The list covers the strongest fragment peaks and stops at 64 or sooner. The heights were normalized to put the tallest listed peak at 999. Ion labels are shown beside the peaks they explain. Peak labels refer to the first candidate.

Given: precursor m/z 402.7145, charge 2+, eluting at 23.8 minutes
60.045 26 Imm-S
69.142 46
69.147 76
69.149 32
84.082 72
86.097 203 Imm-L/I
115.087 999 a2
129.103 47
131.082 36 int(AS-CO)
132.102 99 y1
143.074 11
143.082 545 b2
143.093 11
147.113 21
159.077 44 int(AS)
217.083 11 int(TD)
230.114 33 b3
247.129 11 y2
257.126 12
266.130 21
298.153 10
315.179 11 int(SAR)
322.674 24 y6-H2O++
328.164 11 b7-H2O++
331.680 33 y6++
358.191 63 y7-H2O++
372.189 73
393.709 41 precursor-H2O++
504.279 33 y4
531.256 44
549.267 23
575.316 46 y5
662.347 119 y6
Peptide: AASARTDL (confidence 0.99)
Molecular formula: C32H57N11O13
Theoretical neutral mass: 803.4137 Da
Mass error: +0.9 ppm
Backbone bonds with an ion: 5 of 7
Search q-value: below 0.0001
Protein match: Mesencephalic astrocyte-derived neurotrophic factor (Manf, Q9CXI5)
Residues: 172-179
Protein's organism: Mus musculus
Order not fixed by the main ion series: R5-T6

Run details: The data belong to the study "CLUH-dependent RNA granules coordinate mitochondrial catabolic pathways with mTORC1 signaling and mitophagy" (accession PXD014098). Taxon: Mus musculus. Conditions of this sample: material: primary hepatocytes; genotype: liver-specific Cluh knockout. The enzyme used for digestion was trypsin. How were the spectra acquired? On Q Exactive, using HCD.